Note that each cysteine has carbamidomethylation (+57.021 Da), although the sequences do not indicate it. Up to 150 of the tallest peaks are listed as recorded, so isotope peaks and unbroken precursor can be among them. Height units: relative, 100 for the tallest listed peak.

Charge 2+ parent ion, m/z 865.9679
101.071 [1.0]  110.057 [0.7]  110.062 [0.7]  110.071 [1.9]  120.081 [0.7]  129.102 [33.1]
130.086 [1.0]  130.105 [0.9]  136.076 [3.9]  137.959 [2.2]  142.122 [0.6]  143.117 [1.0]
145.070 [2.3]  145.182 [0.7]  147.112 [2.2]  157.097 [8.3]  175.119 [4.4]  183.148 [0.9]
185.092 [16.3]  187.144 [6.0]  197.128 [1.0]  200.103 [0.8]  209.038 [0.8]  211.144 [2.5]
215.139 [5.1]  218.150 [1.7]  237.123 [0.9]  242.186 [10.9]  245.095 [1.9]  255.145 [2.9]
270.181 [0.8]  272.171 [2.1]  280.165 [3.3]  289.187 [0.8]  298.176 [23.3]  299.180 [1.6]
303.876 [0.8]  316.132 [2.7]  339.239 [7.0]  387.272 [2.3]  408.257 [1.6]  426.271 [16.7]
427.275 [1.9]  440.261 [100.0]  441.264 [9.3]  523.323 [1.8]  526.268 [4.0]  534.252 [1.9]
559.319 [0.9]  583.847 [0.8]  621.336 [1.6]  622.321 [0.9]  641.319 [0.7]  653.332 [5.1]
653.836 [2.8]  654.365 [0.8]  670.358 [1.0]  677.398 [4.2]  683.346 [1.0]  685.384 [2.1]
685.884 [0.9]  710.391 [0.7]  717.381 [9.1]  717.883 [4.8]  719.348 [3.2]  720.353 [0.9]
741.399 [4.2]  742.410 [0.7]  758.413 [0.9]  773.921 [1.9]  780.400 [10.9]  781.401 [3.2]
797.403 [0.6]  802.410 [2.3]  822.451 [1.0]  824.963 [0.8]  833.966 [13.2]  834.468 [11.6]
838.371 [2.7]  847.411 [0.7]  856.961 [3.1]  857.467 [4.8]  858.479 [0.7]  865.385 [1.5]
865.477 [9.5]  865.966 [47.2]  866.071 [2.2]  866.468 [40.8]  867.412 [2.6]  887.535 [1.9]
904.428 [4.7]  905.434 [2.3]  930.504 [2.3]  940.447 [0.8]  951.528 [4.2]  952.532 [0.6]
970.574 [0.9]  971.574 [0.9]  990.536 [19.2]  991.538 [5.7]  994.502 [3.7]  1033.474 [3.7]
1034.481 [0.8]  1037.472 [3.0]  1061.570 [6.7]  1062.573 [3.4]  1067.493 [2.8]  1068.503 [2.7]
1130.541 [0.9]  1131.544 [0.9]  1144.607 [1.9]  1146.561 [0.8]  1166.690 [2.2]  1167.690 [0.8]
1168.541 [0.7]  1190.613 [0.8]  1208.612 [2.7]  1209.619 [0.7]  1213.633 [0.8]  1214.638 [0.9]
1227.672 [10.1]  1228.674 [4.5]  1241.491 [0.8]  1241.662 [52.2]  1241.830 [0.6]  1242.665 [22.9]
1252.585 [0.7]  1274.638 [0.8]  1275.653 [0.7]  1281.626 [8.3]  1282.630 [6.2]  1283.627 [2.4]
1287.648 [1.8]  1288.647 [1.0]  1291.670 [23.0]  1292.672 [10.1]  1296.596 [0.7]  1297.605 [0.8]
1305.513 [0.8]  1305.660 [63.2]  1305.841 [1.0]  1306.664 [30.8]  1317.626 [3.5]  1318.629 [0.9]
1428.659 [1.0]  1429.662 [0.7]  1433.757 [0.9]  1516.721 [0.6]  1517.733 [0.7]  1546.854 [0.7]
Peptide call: SPLKPM[Oxidation]APIPQDPAPR - almost certain
PTMs: oxidation on M6 | Molecular formula: C77H127N21O22S | Explained intensity: 79% | From protein: Transforming acidic coiled-coil-containing protein 2 (TACC2, O95359) | Neutral mass: 1729.921 Da | Stretches of unproven order: P8-I9, Q11-D12, P13-A14
Peak identities: 101.071 Imm-Q, 157.097 a2, 175.119 y1, 183.148 internal-PL-28, 185.092 b2, 211.144 internal-PL, 242.186 internal-LK, 245.095 internal-PM[Oxidation], 255.145 y2-17, 270.181 a3, 272.171 y2, 280.165 b3-18, 298.176 b3, 299.180 b3 M+1, 316.132 internal-PM[Oxidation]A, 339.239 internal-PLK, 408.257 b4-18, 426.271 b4, 427.275 b4 M+1, 440.261 y4, 441.264 y4 M+1, 523.323 b5, 526.268 internal-PM[Oxidation]API, 621.336 y12-64^2+, 653.332 y12^2+, 653.836 y12^2+ M+1, 654.365 internal-PLKPM[Oxidation]A, 670.358 b6, 677.398 b7-64, 683.346 y6, 685.384 y13-64^2+, 685.884 y13-64^2+ M+1, 717.381 y13^2+, 717.883 y13^2+ M+1, 741.399 b7, 773.921 y14^2+, 780.400 y7, 781.401 y7 M+1, 822.451 y15^2+, 833.966 parent-64^2+, 834.468 parent-64^2+ M+1, 856.961 parent-18^2+, 857.467 parent-18^2+ M+1, 865.966 parent^2+, 866.468 parent^2+ M+1, 887.535 b9-64, 951.528 b9, 952.532 b9 M+1, 990.536 y9, 991.538 y9 M+1, 1061.570 y10, 1062.573 y10 M+1, 1144.607 y11-64, 1208.612 y11, 1209.619 y11 M+1, 1227.672 b12-64, 1228.674 b12-64 M+1, 1241.662 y12-64, 1242.665 y12-64 M+1, 1274.638 b12-17, 1287.648 y12-18, 1288.647 y12-18 M+1, 1291.670 b12, 1292.672 b12 M+1, 1305.660 y12, 1306.664 y12 M+1, 1433.757 y13

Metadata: This one is from Homo sapiens. Conditions of this sample: material: right atrium biopsy; clinical group: mitral valve regurgitation; fraction: 7. The proteins underwent trypsin digestion. MS/MS on Q Exactive, fragmentation by HCD.